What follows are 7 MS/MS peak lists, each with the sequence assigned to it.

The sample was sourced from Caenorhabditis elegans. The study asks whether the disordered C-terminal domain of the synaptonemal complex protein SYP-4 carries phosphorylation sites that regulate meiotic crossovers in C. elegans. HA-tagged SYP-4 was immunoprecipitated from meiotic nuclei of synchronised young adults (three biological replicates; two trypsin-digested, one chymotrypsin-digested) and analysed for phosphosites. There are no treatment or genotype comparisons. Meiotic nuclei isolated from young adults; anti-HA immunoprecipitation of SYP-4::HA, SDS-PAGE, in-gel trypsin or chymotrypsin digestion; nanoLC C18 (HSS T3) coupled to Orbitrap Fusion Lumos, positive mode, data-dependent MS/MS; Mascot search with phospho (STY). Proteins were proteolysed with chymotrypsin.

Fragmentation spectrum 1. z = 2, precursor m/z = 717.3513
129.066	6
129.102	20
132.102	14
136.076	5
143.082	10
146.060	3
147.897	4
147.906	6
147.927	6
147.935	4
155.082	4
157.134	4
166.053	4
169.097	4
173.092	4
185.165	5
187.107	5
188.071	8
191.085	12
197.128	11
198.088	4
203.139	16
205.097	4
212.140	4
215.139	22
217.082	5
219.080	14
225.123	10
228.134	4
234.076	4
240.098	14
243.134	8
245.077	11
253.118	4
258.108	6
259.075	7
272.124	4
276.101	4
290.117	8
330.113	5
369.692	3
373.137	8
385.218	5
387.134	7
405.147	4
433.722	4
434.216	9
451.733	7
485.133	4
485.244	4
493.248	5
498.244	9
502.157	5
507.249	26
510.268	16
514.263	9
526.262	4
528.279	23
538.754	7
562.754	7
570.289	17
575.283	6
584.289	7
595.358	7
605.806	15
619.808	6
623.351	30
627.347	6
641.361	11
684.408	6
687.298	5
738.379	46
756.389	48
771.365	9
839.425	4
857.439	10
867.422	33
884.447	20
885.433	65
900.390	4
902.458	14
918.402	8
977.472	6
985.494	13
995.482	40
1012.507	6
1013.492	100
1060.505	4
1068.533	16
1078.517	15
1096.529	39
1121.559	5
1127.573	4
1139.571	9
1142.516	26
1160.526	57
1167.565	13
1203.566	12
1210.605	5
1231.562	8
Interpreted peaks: [(132.10, "y1"), (203.14, "y2"), (243.13, "b2"), (528.28, "b4"), (641.36, "b5"), (756.39, "b6"), (885.43, "b7"), (1013.49, "b8"), (507.25, "b8++"), (1160.53, "b9"), (1231.56, "b10"), (1127.57, "y10-CH4SO"), (225.12, "b2-H2O"), (510.27, "b4-H2O"), (623.35, "b5-H2O"), (738.38, "b6-H2O"), (369.69, "b6-H2O++"), (867.42, "b7-H2O"), (434.22, "b7-H2O++"), (995.48, "b8-H2O"), (498.24, "b8-H2O++"), (1096.53, "b9-CH4SO"), (1142.52, "b9-H2O"), (1167.57, "b10-CH4SO"), (215.14, "a2"), (857.44, "a7"), (985.49, "a8"), (1203.57, "a10"), (143.08, "AA internal"), (191.09, "M[Oxidation]A-CO internal"), (217.08, "DE-CO internal"), (219.08, "M[Oxidation]A internal"), (240.10, "EQ-H2O internal"), (245.08, "DE internal"), (258.11, "EQ internal"), (276.10, "QM[Oxidation] internal"), (290.12, "M[Oxidation]AA internal"), (373.14, "DEQ internal"), (385.22, "RID internal"), (387.13, "EQM[Oxidation]-H2O internal"), (405.15, "EQM[Oxidation] internal"), (514.26, "ERID internal")]
Interpretation: ELERIDEQM[Oxidation]AAL (confidence 0.99)
PTMs: oxidation on M9; Formula: C59H100N16O23S; Precursor error: +0.9 ppm; From protein: Zinc finger protein 830 (sel-13, Q22139); Precursor neutral mass: 1432.688 Da; Order not fixed by the main ion series: E1-L2, E3-R4

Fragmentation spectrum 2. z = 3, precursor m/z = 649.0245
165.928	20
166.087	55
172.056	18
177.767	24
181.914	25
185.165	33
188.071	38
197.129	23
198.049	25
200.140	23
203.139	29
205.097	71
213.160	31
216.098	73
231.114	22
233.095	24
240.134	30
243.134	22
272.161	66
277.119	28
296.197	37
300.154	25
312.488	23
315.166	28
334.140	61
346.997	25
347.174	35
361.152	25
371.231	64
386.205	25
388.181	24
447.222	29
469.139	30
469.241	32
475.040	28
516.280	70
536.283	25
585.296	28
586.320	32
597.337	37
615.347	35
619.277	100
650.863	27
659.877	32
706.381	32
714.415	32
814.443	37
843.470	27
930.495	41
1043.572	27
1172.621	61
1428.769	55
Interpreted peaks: [(203.14, "y2"), (166.09, "b3++"), (388.18, "b4"), (516.28, "b5"), (615.35, "b6"), (714.42, "b7"), (930.50, "b9"), (1043.57, "b10"), (1172.62, "b11"), (650.86, "b12++"), (1428.77, "b13"), (597.34, "b6-H2O"), (706.38, "b13-NH3++"), (315.17, "QVS internal"), (371.23, "IEK internal"), (386.21, "EKQ internal")]
Interpretation: KSDGKVVSEIEKQVSQAL (confidence 0.99)
PTMs: none; Formula: C83H145N23O30; Precursor error: -0.6 ppm; From protein: Small ribosomal subunit protein eS7 (rps-7, Q23312); Precursor neutral mass: 1944.052 Da; Order not fixed by the main ion series: K1-D3, S8-E9, V14-Q16, A17-L18

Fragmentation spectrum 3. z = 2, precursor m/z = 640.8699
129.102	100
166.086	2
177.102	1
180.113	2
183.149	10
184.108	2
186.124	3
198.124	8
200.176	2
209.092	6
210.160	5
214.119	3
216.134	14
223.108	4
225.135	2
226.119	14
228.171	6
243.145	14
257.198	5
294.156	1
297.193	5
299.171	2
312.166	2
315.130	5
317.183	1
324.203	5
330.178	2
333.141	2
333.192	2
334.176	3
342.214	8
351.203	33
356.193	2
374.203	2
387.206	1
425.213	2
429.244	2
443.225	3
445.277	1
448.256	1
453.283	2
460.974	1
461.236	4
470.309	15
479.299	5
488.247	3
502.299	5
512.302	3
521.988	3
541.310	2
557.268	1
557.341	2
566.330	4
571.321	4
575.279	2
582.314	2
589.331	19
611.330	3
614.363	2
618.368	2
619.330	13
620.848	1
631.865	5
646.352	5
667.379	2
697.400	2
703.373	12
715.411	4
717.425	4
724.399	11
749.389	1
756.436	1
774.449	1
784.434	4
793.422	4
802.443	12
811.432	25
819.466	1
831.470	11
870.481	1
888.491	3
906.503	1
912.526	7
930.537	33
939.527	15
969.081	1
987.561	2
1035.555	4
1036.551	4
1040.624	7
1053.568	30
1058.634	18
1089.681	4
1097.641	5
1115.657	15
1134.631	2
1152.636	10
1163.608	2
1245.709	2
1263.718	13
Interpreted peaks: [(166.09, "y1"), (223.11, "y2"), (351.20, "y3"), (479.30, "y4"), (566.33, "y5"), (667.38, "y6"), (724.40, "y7"), (811.43, "y8"), (939.53, "y9"), (1053.57, "y10"), (1152.64, "y11"), (228.17, "b2"), (342.21, "b3"), (470.31, "b4"), (557.34, "b5"), (614.36, "b6"), (715.41, "b7"), (802.44, "b8"), (930.54, "b9"), (1058.63, "b10"), (1115.66, "b11"), (333.19, "y3-H2O"), (334.18, "y3-NH3"), (793.42, "y8-H2O"), (1035.56, "y10-H2O"), (1036.55, "y10-NH3"), (1134.63, "y11-H2O"), (210.16, "b2-H2O"), (324.20, "b3-H2O"), (453.28, "b4-NH3"), (299.17, "b6-NH3++"), (697.40, "b7-H2O"), (784.43, "b8-H2O"), (912.53, "b9-H2O"), (1040.62, "b10-H2O"), (1097.64, "b11-H2O"), (200.18, "a2"), (774.45, "a8"), (631.87, "p-H2O++"), (186.12, "KG internal"), (198.12, "KS-H2O internal"), (214.12, "VN internal"), (216.13, "KS internal"), (243.15, "NK internal"), (257.20, "KK internal"), (312.17, "NKS-H2O internal"), (317.18, "TSK internal"), (330.18, "NKS internal"), (333.14, "SGTS internal"), (374.20, "KSGT internal"), (429.24, "VNKS internal"), (445.28, "TSKK internal")]
Interpretation: KVNKSGTSKKGF (confidence 0.99)
PTMs: none; Formula: C56H97N17O17; Precursor error: +0.3 ppm; From protein: Small ribosomal subunit protein uS17 (rps-11, Q20206); Precursor neutral mass: 1279.725 Da; Order not fixed by the main ion series: none

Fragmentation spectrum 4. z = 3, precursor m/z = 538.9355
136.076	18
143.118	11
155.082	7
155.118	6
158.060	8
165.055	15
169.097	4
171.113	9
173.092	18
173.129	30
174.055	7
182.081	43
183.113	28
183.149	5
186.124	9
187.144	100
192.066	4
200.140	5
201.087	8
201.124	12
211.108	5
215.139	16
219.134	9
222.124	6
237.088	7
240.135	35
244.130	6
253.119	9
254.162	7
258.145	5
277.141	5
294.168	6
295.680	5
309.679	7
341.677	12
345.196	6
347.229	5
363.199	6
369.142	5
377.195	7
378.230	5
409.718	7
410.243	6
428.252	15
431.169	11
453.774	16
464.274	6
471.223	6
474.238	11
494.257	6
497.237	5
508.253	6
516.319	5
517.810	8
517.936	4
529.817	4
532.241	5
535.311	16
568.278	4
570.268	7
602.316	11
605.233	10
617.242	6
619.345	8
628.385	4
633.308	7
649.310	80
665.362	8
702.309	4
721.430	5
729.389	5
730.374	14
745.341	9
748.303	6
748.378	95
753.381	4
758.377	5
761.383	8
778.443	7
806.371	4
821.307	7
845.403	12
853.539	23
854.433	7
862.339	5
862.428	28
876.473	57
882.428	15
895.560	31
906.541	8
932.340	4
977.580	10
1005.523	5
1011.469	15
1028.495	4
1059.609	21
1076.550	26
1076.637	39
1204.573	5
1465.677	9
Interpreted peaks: [(219.13, "y2"), (347.23, "y3"), (294.17, "b2"), (535.31, "b4"), (341.68, "b5++"), (753.38, "b6"), (377.20, "b6++"), (882.43, "b7"), (1011.47, "b8"), (570.27, "b9++"), (201.12, "y2-H2O"), (277.14, "b2-NH3"), (497.24, "b8-H2O++"), (1204.57, "b10-CH4SO"), (1465.68, "b12-H2O"), (854.43, "a7")]
Interpretation: HRLQM[Oxidation]AEEQEKSL (confidence 0.90)
PTMs: oxidation on M5; Formula: C66H111N21O24S; Precursor error: +0.9 ppm; From protein: Large ribosomal subunit protein mL46 (mrpl-46, C0VXV6); Precursor neutral mass: 1613.785 Da; Order not fixed by the main ion series: H1-R2, L3-Q4, S12-L13

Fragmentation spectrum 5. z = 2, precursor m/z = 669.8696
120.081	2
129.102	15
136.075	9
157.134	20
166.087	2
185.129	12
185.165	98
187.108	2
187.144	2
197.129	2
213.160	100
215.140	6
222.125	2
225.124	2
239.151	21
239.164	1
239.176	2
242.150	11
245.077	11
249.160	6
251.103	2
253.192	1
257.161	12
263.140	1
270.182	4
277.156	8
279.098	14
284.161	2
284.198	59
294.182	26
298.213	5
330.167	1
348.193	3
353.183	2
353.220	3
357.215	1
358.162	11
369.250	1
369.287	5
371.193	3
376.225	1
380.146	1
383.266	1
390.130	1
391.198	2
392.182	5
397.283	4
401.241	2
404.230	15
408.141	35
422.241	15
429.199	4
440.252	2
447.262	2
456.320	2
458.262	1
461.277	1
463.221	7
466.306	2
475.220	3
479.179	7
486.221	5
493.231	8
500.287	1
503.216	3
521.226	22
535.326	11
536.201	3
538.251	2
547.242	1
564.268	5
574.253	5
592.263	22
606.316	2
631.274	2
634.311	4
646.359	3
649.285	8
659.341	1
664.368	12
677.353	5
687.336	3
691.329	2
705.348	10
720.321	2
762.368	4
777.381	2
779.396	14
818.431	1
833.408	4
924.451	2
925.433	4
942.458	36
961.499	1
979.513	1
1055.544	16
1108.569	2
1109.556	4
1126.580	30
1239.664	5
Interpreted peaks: [(166.09, "y1"), (294.18, "y2"), (422.24, "y3"), (535.33, "y4"), (664.37, "y5"), (779.40, "y6"), (942.46, "y7"), (1055.54, "y8"), (1126.58, "y9"), (1239.66, "y10"), (213.16, "b2"), (284.20, "b3"), (397.28, "b4"), (277.16, "y2-NH3"), (404.23, "y3-H2O"), (646.36, "y5-H2O"), (762.37, "y6-NH3"), (924.45, "y7-H2O"), (925.43, "y7-NH3"), (463.22, "y7-NH3++"), (1108.57, "y9-H2O"), (1109.56, "y9-NH3"), (185.17, "a2"), (369.29, "a4"), (157.13, "LA-CO internal"), (185.13, "LA internal"), (242.15, "IQ internal"), (245.08, "DE internal"), (251.10, "YD-CO internal"), (257.16, "QK internal"), (279.10, "YD internal"), (298.21, "LAI internal"), (348.19, "AIY internal"), (353.18, "EIQ-H2O internal"), (358.16, "DEI internal"), (371.19, "EIQ internal"), (390.13, "YDE-H2O internal"), (392.18, "IYD internal"), (408.14, "YDE internal"), (461.28, "LAIY internal"), (486.22, "DEIQ internal"), (521.23, "IYDE internal"), (120.08, "imm(F)"), (136.08, "imm(Y)")]
Interpretation: VLAIYDEIQKF (confidence 0.99)
PTMs: none; Formula: C64H99N13O18; Precursor error: +1.2 ppm; Precursor neutral mass: 1337.725 Da; Order not fixed by the main ion series: none

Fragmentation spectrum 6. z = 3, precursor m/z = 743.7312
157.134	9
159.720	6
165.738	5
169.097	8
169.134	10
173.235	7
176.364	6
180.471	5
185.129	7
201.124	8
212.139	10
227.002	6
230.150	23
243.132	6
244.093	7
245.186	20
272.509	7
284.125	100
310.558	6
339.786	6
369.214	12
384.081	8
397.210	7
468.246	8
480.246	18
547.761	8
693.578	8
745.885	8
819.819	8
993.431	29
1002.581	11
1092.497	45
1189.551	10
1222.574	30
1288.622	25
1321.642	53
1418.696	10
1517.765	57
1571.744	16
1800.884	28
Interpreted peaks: [(245.19, "y2"), (230.15, "b2"), (547.76, "b10++"), (1222.57, "b11"), (1321.64, "b12"), (1418.70, "b13"), (1517.77, "b14"), (1800.88, "b17"), (212.14, "b2-H2O"), (284.13, "PAD internal"), (397.21, "PADI internal"), (468.25, "PADIA internal"), (480.25, "PVPAD internal")]
Interpretation: TKPATEEAHEQVPVPADIALL (confidence 0.90)
PTMs: none; Formula: C99H161N25O33; Precursor error: +1.3 ppm; From protein: RNA helicase (ddx-19, Q22308); Precursor neutral mass: 2228.172 Da; Order not fixed by the main ion series: T1-K2, P3-E10, P15-D17, I18-A19

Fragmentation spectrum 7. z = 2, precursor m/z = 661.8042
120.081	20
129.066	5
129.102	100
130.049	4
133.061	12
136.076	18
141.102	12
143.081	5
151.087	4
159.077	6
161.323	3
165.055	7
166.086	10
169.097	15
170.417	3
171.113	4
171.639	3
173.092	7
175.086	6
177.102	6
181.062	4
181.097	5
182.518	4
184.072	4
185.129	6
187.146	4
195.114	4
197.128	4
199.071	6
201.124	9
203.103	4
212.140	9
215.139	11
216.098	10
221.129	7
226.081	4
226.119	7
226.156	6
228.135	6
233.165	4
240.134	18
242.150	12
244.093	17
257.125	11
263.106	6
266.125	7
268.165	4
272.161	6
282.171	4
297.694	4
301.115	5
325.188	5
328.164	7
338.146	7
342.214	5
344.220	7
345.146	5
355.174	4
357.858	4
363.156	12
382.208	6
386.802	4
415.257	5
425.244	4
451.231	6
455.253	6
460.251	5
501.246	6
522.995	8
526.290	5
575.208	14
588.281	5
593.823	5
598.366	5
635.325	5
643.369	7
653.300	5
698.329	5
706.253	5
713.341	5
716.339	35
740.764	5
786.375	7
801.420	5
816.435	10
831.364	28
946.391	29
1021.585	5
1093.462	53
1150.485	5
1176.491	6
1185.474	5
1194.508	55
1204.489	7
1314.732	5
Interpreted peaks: [(345.15, "y2"), (501.25, "y3"), (588.28, "y4"), (716.34, "y5"), (831.36, "y6"), (946.39, "y7"), (1093.46, "y8"), (1194.51, "y9"), (698.33, "y5-H2O"), (1176.49, "y9-H2O"), (212.14, "b2-H2O"), (653.30, "p-NH3++"), (120.08, "imm(F)"), (136.08, "imm(Y)")]
Interpretation: KTFDDQSRYY (confidence 0.99)
PTMs: none; Formula: C59H83N15O20; Precursor error: -0.0 ppm; From protein: Ribosome-binding protein 1 (tcc-1, Q9GRZ9); Precursor neutral mass: 1321.594 Da; Order not fixed by the main ion series: none